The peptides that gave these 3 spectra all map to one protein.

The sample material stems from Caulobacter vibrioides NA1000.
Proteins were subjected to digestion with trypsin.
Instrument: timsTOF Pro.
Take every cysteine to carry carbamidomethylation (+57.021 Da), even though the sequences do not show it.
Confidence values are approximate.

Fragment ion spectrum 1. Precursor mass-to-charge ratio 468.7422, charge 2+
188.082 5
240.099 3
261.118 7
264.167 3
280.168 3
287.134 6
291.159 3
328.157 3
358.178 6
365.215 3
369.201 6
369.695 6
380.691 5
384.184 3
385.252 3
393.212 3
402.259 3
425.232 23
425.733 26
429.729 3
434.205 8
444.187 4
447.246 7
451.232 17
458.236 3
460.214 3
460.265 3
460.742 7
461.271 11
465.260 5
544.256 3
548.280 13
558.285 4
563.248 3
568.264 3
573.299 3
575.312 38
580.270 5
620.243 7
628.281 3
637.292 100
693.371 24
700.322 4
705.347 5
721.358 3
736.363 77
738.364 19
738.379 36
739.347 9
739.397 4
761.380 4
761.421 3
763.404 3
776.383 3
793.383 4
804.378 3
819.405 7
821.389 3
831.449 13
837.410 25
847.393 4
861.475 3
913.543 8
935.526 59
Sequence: VTVGEFER
Probability: 0.99
Explained peaks: y2-NH3 (287.134) | y3-NH3 (434.205) | y3 (451.232) | y4-NH3 (563.248) | y4 (580.270) | y5 (637.292) | y6 (736.363) | y7-H2O (819.405) | y7 (837.410)

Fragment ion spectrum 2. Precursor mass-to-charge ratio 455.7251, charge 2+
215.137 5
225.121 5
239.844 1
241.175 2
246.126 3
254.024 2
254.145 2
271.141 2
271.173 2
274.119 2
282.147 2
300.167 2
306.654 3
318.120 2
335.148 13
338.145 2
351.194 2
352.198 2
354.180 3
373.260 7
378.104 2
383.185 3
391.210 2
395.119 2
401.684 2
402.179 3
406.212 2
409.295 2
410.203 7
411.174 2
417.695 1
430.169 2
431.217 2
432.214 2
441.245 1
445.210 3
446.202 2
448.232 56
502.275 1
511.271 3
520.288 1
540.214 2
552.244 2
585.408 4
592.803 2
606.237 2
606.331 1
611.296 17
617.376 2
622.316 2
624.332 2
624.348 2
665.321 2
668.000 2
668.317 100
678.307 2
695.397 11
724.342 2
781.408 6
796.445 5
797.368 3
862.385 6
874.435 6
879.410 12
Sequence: ELGYLCR
Probability: 0.99
Explained peaks: a2 (215.137) | b2-H2O (225.121) | int. LC-CO (246.126) | int. LC (274.119) | b3-H2O (282.147) | y2-NH3 (318.120) | y2 (335.148) | y6²⁺ (391.210) | b4-H2O (445.210) | y3 (448.232) | y4 (611.296) | y5 (668.317) | y6 (781.408)

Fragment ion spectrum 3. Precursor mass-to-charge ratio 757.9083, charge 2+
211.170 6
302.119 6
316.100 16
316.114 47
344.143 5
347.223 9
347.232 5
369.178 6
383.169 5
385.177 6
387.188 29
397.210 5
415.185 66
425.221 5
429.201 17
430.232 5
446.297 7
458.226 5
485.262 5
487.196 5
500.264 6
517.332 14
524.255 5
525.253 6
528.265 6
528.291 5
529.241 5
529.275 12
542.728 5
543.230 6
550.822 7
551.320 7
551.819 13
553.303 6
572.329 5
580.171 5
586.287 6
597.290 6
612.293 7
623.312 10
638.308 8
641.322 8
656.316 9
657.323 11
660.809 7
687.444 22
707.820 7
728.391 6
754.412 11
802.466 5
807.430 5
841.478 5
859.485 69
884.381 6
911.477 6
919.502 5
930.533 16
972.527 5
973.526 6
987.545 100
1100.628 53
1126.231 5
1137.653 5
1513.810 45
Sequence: ADEVIGAGDGLAVLSK
Probability: 0.99
Explained peaks: b3 (316.114) | int. DEV (344.143) | y3 (347.232) | a4 (387.188) | b4 (415.185) | y4 (446.297) | y5 (517.332) | b5 (528.265) | y12²⁺ (550.822) | y12²⁺ 13C (551.320) | b7-H2O (638.308) | b7 (656.316) | y7 (687.444) | y8 (802.466) | y9-H2O (841.478) | y9 (859.485) | y10 (930.533) | y11 (987.545) | y12 (1100.628)

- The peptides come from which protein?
  Potassium channel protein (CCNA_01688, A0A0H3CA15).

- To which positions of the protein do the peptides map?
  ELGYLCR (159-165), VTVGEFER (292-299), ADEVIGAGDGLAVLSK (321-336).

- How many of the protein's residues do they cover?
  The covered part amounts to 31 of 347 residues (9%).